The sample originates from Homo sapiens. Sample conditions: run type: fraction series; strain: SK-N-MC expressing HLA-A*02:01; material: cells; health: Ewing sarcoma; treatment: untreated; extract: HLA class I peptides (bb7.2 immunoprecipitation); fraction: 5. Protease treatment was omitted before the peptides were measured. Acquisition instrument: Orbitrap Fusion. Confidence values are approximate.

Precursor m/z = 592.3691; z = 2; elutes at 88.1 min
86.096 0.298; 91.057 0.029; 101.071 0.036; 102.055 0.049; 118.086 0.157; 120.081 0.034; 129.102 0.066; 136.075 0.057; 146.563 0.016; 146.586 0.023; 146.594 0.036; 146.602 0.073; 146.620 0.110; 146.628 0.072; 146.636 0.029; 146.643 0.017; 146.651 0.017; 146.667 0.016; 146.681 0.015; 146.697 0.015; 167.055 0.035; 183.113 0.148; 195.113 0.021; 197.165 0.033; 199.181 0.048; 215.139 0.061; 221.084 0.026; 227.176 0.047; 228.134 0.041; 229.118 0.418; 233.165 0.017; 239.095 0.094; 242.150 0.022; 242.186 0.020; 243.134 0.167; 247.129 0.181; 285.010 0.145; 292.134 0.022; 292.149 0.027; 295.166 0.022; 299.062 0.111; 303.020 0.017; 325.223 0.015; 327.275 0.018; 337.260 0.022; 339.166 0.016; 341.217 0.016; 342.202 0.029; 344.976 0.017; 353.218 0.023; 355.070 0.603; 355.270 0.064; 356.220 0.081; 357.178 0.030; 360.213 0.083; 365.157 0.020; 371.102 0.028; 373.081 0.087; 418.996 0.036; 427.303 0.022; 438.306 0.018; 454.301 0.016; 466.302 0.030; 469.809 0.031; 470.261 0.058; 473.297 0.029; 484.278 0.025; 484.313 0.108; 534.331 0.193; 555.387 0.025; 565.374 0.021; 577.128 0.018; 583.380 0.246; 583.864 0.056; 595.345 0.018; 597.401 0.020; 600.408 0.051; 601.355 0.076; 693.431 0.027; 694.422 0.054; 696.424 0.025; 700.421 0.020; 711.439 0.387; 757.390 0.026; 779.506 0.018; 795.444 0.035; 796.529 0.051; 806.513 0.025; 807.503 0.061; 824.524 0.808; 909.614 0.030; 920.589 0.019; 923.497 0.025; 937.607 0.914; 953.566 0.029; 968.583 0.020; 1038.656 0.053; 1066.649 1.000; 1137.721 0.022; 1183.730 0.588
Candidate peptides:
1) KLLEVQILEV [0.99]
Chemical formula: C55H98N12O16; Backbone bonds with an ion: 8 of 9; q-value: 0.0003; Taxon: Homo sapiens; Measured neutral mass: 1182.724 Da
Assignments: 86.096: imm. L/I, 101.071: imm. Q, 102.055: imm. E, 118.086: y1+, 199.181: LL-CO internal, 215.139: LE-CO internal, 227.176: LL internal, 228.134: VQ internal, 229.118: y2-H2O+, 242.150: QI internal, 242.186: b2+, 243.134: LE internal, 247.129: y2+, 327.275: a3+, 337.260: b3-H2O+, 339.166: EVQ-H2O internal, 341.217: VQI internal, 342.202: y3-H2O+, 355.270: b3+, 356.220: b6++, 357.178: EVQ internal, 360.213: y3+, 454.301: VQIL internal, 466.302: b4-H2O+, 470.261: LEVQ internal, 473.297: y4+, 484.278: QILE internal, 484.313: b4+, 555.387: a5+, 565.374: b5-H2O+, 583.380: b5+, 601.355: y5+, 693.431: b6-H2O+, 700.421: y6+, 711.439: b6+, 796.529: a7+, 806.513: b7-H2O+, 807.503: b7-NH3+, 824.524: b7+, 909.614: a8+, 920.589: b8-NH3+, 937.607: b8+, 1038.656: a9+, 1066.649: b9+, 1183.730: prec+